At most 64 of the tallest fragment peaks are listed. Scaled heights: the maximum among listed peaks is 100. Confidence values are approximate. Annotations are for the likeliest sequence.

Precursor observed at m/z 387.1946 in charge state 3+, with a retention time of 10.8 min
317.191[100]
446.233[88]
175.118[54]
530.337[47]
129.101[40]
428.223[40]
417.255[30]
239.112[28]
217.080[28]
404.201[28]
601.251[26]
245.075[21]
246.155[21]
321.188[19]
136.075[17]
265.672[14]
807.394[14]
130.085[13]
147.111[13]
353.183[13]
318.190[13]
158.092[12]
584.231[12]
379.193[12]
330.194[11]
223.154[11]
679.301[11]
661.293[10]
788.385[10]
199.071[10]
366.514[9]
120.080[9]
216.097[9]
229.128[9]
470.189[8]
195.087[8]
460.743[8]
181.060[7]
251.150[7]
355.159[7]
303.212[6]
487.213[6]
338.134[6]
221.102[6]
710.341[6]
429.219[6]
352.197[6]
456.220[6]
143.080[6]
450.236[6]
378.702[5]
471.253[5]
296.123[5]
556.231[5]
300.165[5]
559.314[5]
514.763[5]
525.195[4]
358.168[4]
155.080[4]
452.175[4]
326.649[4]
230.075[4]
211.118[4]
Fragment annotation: 143.08 AA internal; 158.09 y1-NH3; 175.12 y1; 216.10 a2; 229.13 y2-NH3; 230.08 DN internal; 246.16 y2; 300.17 y3-NH3; 317.19 y3; 355.16 b3-NH3; 358.17 KDN internal; 428.22 y4-H2O; 446.23 y4; 470.19 b4-NH3; 471.25 KDNL internal; 487.21 b4; 559.31 y5; 584.23 b5-NH3; 601.25 b5; 788.39 y7
Interpretation: NEKDNLEAAR
Confidence in the match: 0.99
Lower-ranked matches: none found
Modified residues: none
Calculated mass: 1158.5629 Da
Error: -0.8 ppm
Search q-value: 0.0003
Protein match: Ground-like domain-containing protein (grl-16, H2L083)
Protein positions: 396-405
Precursor neutral mass: 1158.562 Da
Order taken from the database: N1-K3

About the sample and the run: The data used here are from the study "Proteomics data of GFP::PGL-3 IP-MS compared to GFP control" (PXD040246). Source organism: Caenorhabditis elegans. The digesting enzyme was trypsin. Spectra were recorded on Orbitrap Exploris 480 using HCD fragmentation.